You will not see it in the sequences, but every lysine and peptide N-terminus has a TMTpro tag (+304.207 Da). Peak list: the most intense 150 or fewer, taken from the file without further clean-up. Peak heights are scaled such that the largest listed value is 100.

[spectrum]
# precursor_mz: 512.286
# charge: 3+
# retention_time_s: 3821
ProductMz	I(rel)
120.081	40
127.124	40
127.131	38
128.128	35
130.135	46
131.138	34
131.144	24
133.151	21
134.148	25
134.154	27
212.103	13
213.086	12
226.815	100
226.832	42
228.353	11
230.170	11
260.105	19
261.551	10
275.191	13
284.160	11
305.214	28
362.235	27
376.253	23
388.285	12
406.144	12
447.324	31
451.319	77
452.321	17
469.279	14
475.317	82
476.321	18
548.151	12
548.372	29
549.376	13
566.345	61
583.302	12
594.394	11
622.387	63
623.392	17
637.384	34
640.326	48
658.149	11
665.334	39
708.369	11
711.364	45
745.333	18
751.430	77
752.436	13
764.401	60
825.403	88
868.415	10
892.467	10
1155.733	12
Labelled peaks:
- 120.08: immonium F
- 127.12: reporter
- 127.13: reporter
- 128.13: reporter
- 130.14: reporter
- 131.14: reporter
- 131.14: reporter
- 133.15: reporter
- 134.15: reporter
- 134.15: reporter
- 305.21: tag ion
- 362.24: b1
- 447.32: a2
- 451.32: y1
- 452.32: y1+i
- 475.32: b2
- 476.32: b2+i
- 566.35: y2
- 594.39: a3
- 622.39: b3
- 623.39: b3+i
- 637.38: y3
- 751.43: b4
- 752.44: b4+i
Putative peptide: GLFEM[+15.9949]ADK, probability 0.99
Modified residues: oxidation on M5
Theoretical neutral mass: 1533.8358 Da
Share of listed intensity explained: 55%
Bond coverage: 7 of 7
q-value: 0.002
Source protein: Nitrogen fixation specific regulatory protein NifA (nifA, Q6MRD2)
Position in protein: 304-311
Species: Bdellovibrio bacteriovorus

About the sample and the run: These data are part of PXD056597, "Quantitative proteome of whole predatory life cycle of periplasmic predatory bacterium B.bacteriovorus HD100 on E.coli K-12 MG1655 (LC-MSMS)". The biological source of the sample is Bdellovibrio bacteriovorus HD100. Sample conditions: strain: HD100 and K-12 MG1655; material: cell pellet; genotype: wild type; medium: Ca/HEPES buffer. The peptides come from proteins digested with trypsin. Instrument of acquisition: Orbitrap Fusion Lumos.